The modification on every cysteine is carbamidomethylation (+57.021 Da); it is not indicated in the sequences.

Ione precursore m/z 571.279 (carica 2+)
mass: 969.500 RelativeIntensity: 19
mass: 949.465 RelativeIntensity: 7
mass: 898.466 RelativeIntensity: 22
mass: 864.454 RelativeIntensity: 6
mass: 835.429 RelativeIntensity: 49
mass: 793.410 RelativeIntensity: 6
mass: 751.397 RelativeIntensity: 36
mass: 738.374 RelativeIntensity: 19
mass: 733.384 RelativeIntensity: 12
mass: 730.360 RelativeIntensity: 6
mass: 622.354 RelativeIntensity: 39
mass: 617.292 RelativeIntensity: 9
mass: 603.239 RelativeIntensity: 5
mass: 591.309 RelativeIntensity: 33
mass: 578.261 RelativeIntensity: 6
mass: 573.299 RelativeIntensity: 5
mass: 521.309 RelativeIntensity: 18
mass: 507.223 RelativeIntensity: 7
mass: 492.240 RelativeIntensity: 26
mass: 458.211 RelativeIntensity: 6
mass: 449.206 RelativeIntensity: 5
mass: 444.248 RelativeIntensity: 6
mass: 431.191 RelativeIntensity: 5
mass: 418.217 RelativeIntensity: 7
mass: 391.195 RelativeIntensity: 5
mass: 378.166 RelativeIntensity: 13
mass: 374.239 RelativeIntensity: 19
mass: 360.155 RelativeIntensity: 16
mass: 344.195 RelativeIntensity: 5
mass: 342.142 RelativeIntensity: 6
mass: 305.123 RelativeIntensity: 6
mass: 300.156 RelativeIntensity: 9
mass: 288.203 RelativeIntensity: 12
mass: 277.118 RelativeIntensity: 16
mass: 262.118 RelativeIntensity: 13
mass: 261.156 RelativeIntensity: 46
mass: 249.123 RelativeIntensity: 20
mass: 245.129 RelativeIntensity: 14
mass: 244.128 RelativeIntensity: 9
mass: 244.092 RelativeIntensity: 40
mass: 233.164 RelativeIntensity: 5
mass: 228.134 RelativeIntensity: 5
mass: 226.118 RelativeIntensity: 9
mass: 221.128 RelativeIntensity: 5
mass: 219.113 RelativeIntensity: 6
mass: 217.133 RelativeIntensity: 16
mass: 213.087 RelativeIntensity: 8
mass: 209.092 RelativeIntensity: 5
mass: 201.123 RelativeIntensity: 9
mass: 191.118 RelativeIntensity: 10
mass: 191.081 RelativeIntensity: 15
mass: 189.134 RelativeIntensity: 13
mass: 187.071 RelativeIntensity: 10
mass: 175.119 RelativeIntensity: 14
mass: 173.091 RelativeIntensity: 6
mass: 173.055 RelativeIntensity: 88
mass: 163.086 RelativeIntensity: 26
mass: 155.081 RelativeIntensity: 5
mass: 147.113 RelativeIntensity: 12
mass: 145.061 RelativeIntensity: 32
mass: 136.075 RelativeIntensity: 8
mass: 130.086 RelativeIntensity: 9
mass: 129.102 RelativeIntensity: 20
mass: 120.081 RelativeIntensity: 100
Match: [+43.0058]-EAFETFINK
Estimated probability: 99%
Modified residues: carbamylation on the N-terminus
Calculated monoisotopic mass: 1140.5451 Da
Matched intensity: 60%
Backbone bonds with an ion: 8 of 8
From protein: Cullin-4B (CUL4B, Q13620)
Neutral mass: 1140.543 Da
Marked peaks:
mass: 969.500 RelativeIntensity: 19 ion: y8
mass: 949.465 RelativeIntensity: 7 ion: n/a
mass: 898.466 RelativeIntensity: 22 ion: y7
mass: 864.454 RelativeIntensity: 6 ion: n/a
mass: 835.429 RelativeIntensity: 49 ion: n/a
mass: 793.410 RelativeIntensity: 6 ion: n/a
mass: 751.397 RelativeIntensity: 36 ion: y6
mass: 738.374 RelativeIntensity: 19 ion: n/a
mass: 733.384 RelativeIntensity: 12 ion: y6-H2O
mass: 730.360 RelativeIntensity: 6 ion: n/a
mass: 622.354 RelativeIntensity: 39 ion: y5
mass: 617.292 RelativeIntensity: 9 ion: n/a
mass: 603.239 RelativeIntensity: 5 ion: b5-H2O
mass: 591.309 RelativeIntensity: 33 ion: n/a
mass: 578.261 RelativeIntensity: 6 ion: n/a
mass: 573.299 RelativeIntensity: 5 ion: n/a
mass: 521.309 RelativeIntensity: 18 ion: y4
mass: 507.223 RelativeIntensity: 7 ion: n/a
mass: 492.240 RelativeIntensity: 26 ion: n/a
mass: 458.211 RelativeIntensity: 6 ion: n/a
mass: 449.206 RelativeIntensity: 5 ion: int AFET
mass: 444.248 RelativeIntensity: 6 ion: n/a
mass: 431.191 RelativeIntensity: 5 ion: n/a
mass: 418.217 RelativeIntensity: 7 ion: n/a
mass: 391.195 RelativeIntensity: 5 ion: n/a
mass: 378.166 RelativeIntensity: 13 ion: int FET
mass: 374.239 RelativeIntensity: 19 ion: y3
mass: 360.155 RelativeIntensity: 16 ion: int FET-H2O
mass: 344.195 RelativeIntensity: 5 ion: n/a
mass: 342.142 RelativeIntensity: 6 ion: n/a
mass: 305.123 RelativeIntensity: 6 ion: n/a
mass: 300.156 RelativeIntensity: 9 ion: n/a
mass: 288.203 RelativeIntensity: 12 ion: n/a
mass: 277.118 RelativeIntensity: 16 ion: int FE
mass: 262.118 RelativeIntensity: 13 ion: n/a
mass: 261.156 RelativeIntensity: 46 ion: y2
mass: 249.123 RelativeIntensity: 20 ion: int TF
mass: 245.129 RelativeIntensity: 14 ion: n/a
mass: 244.128 RelativeIntensity: 9 ion: y2-NH3
mass: 244.092 RelativeIntensity: 40 ion: b2
mass: 233.164 RelativeIntensity: 5 ion: n/a
mass: 228.134 RelativeIntensity: 5 ion: int IN
mass: 226.118 RelativeIntensity: 9 ion: n/a
mass: 221.128 RelativeIntensity: 5 ion: int TF-CO
mass: 219.113 RelativeIntensity: 6 ion: int AF
mass: 217.133 RelativeIntensity: 16 ion: n/a
mass: 213.087 RelativeIntensity: 8 ion: n/a
mass: 209.092 RelativeIntensity: 5 ion: n/a
mass: 201.123 RelativeIntensity: 9 ion: n/a
mass: 191.118 RelativeIntensity: 10 ion: int AF-CO
mass: 191.081 RelativeIntensity: 15 ion: n/a
mass: 189.134 RelativeIntensity: 13 ion: n/a
mass: 187.071 RelativeIntensity: 10 ion: n/a
mass: 175.119 RelativeIntensity: 14 ion: n/a
mass: 173.091 RelativeIntensity: 6 ion: n/a
mass: 173.055 RelativeIntensity: 88 ion: b1
mass: 163.086 RelativeIntensity: 26 ion: n/a
mass: 155.081 RelativeIntensity: 5 ion: n/a
mass: 147.113 RelativeIntensity: 12 ion: y1
mass: 145.061 RelativeIntensity: 32 ion: a1
mass: 136.075 RelativeIntensity: 8 ion: n/a
mass: 130.086 RelativeIntensity: 9 ion: y1-NH3
mass: 129.102 RelativeIntensity: 20 ion: y1-H2O
mass: 120.081 RelativeIntensity: 100 ion: imm(F)

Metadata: Biological source: Homo sapiens. Conditions of this sample: run type: fraction series; strain: HEK293; material: cells; dose: 250 µg peptide; fraction: 01. The proteins had been digested by trypsin. Fragmentation by HCD.